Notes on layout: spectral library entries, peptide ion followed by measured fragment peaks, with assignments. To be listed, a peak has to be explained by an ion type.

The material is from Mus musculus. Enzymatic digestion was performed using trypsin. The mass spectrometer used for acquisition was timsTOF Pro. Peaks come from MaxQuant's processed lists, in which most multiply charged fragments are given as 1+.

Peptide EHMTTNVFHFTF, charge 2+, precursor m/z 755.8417
{1510.677, 100%} (prec)
{1345.602, 4%} (b11)
{1327.590, 3%} (b11-H2O)
{1244.574, 4%} (y10)
{1244.551, 3%} (b10)
{1113.536, 1%} (y9)
{1097.486, 2%} (b9)
{960.420, 1%} (b8)
{813.354, 2%} (b7)
{698.327, 1%} (y5)
{691.328, 1%} (y11^2+)
{551.260, 2%} (y4)
{499.190, 1%} (b4)
{398.149, 2%} (b3)
{267.110, 1%} (b2)
Conf.: 99%